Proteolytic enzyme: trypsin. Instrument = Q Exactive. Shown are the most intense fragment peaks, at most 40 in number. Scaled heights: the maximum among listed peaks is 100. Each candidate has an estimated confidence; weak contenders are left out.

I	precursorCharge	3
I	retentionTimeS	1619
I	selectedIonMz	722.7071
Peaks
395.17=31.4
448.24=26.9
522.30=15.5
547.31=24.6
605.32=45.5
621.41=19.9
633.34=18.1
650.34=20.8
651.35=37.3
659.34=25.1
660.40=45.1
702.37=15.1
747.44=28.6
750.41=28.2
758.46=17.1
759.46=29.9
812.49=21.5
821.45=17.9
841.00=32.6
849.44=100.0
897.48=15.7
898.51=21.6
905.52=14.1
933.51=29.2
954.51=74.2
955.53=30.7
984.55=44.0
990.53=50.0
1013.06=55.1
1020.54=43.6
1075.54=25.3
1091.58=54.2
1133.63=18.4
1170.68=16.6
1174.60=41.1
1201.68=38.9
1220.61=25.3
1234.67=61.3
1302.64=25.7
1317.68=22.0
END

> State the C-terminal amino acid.
Lysine (K)

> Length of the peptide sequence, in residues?
Residues: 19.

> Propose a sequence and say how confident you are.
WAHPIPFPETGC[Propionamide]VLVATEK [fairly high, 90%]

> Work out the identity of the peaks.
y4 at 448.24, y5 at 547.31, y6 at 660.40, y7 at 759.46, y8 at 933.51, y9 at 990.53, y10 at 1091.58, y11 at 1220.61, y12 at 1317.68, y12++ at 659.34, b5 at 605.32, b6 at 702.37, b7 at 849.44, b9 at 1075.54, y12-H2O++ at 650.34, a7 at 821.45

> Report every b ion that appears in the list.
b5, b6, b7 and b9.

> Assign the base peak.
m/z: 849.44 | Ion: b7 | Description: the first 7 residues (WAHPIPF), charge 1+

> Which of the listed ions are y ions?
y4, y5, y6, y7, y8, y9, y10, y11 and y12.